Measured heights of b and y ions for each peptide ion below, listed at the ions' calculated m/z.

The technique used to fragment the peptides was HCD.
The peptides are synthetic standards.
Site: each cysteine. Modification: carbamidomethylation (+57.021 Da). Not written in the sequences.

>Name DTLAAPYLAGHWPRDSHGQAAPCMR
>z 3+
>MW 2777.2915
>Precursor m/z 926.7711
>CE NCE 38
Peak	mass/charge	rel_int	ion
1	175.119	76.95	y1
2	217.082	41.89	b2
3	330.166	55.81	b3
4	401.203	38.35	b4
5	563.243	18.68	y4
6	634.280	9.20	y5
7	705.317	13.11	y6
8	741.838	19.93	y13^2
9	833.376	9.66	y7
10	834.878	17.80	y14^2
11	890.397	16.64	y8
12	903.407	14.28	y15^2
13	931.918	21.55	y16^2
14	967.436	25.76	y17^2
15	1023.979	18.73	y18^2
16	1105.510	16.69	y19^2
17	1114.488	20.89	y10
18	1154.036	100.00	y20^2
19	1189.555	22.20	y21^2
20	1225.074	8.46	y22^2
END

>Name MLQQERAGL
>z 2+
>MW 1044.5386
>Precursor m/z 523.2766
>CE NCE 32
Peak	mass/charge	rel_int	ion
1	132.102	6.39	y1
2	189.123	6.56	y2
3	245.132	22.44	b2
4	260.160	2.22	y3
5	337.185	0.41	y6^2
6	373.190	7.19	b3
7	393.700	1.90	b6^2
8	401.214	6.95	y7^2
9	416.262	14.93	y4
10	429.219	0.85	b7^2
11	457.756	5.03	y8^2
12	501.249	1.05	b4
13	545.304	27.95	y5
14	630.292	0.34	b5
15	673.363	69.48	y6
16	786.393	3.81	b6
17	801.421	100.00	y7
18	857.430	1.47	b7
19	914.505	23.02	y8
END

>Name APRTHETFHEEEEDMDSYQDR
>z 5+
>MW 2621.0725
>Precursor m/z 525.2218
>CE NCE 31
Peak	mass/charge	rel_int	ion
1	169.097	1.14	b2
2	175.119	32.67	y1
3	209.606	2.22	y3^2
4	282.156	2.26	b5^2
5	290.146	22.81	y2
6	291.138	6.93	y4^2
7	334.654	1.59	y5^2
8	346.677	6.47	b6^2
9	359.846	1.38	b9^3
10	397.201	2.64	b7^2
11	402.860	2.38	b10^3
12	418.204	89.36	y3
13	445.874	12.84	b11^3
14	488.888	12.76	b12^3
15	531.902	9.59	b13^3
16	539.265	11.99	b9^2
17	563.305	6.37	b5
18	570.245	55.62	b14^3
19	581.268	33.25	y4
20	603.786	18.31	b10^2
21	668.300	53.91	y5
22	668.307	53.91	b11^2
23	692.347	7.82	b6
24	732.829	22.92	b12^2
25	783.327	15.99	y6
26	793.395	6.63	b7
27	797.350	26.59	b13^2
28	854.864	100.00	b14^2
29	920.384	5.00	b15^2
30	940.464	16.92	b8
31	977.897	7.92	b16^2
32	1077.522	2.33	b9
END

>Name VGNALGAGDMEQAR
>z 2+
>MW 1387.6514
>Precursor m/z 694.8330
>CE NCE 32
Peak	mass/charge	rel_int	ion
1	157.097	4.28	b2
2	175.119	9.17	y1
3	246.156	2.25	y2
4	271.140	26.34	b3
5	342.177	24.73	b4
6	374.215	5.34	y3
7	455.261	5.73	b5
8	503.257	3.55	y4
9	524.248	1.22	y10^2
10	634.298	17.25	y5
11	749.325	4.03	y6
12	806.346	30.25	y7
13	877.383	19.04	y8
14	934.405	100.00	y9
15	1047.489	32.57	y10
16	1118.526	6.42	y11
17	1232.569	1.18	y12
18	1289.590	1.75	y13
END

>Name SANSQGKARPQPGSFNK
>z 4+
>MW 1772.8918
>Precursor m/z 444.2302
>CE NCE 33
Peak	mass/charge	rel_int	ion
1	131.081	100.00	y2^2
2	147.113	31.13	y1
3	159.076	28.86	b2
4	261.156	14.48	y2
5	273.119	5.26	b3
6	325.169	4.06	y6^2
7	429.570	4.36	y12^3
8	472.257	5.34	y13^3
9	495.256	8.76	y4
10	499.262	3.43	b10^2
11	501.267	31.45	y14^3
12	515.775	3.92	y9^2
13	539.281	55.91	y15^3
14	551.294	30.27	y10^2
15	552.278	11.33	y5
16	562.961	31.15	y16^3
17	563.292	28.44	b11^2
18	615.341	12.23	y11^2
19	643.852	60.06	y12^2
20	649.330	19.21	y6
21	707.881	14.27	y13^2
22	744.363	4.80	b8
23	751.397	13.16	y14^2
END